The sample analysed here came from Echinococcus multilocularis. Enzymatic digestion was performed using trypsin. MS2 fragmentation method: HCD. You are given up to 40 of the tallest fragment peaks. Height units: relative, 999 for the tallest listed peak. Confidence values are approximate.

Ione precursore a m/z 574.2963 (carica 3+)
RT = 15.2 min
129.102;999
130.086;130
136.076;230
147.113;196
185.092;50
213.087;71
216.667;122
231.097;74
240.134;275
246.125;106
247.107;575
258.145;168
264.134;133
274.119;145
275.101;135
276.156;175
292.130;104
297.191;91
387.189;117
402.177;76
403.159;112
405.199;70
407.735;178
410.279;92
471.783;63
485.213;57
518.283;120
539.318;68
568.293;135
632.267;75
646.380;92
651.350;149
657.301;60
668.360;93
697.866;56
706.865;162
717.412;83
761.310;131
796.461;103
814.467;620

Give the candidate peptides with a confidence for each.
QYQTEEKPAKIEEK (0.99)

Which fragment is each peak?
129.102,y1-H2O
814.467,y7
136.076,imm. Y
147.113,y1
407.735,y7^2
276.156,y2
258.145,y2-H2O
706.865,y12-NH3^2
651.350,y11^2
274.119,b2-H2O
275.101,b2-NH3
568.293,p-H2O^3
264.134,a2
761.310,b6-H2O
130.086,y1-NH3
518.283,y4
387.189,y3-H2O
403.159,b3-NH3
292.130,b2
796.461,y7-H2O
668.360,internal-PAKIEE
646.380,y5
410.279,internal-PAKI
297.191,internal-KPA
717.412,y6
402.177,b3-H2O
632.267,b5-H2O
231.097,internal-TE
213.087,internal-TE-H2O
405.199,y3
539.318,internal-PAKIE
471.783,y8^2

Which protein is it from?
Alpha actinin sarcomeric (EmuJ_000856100, A0A068Y8Y2), residues 331 to 344.

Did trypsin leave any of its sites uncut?
1 left uncut: after K10.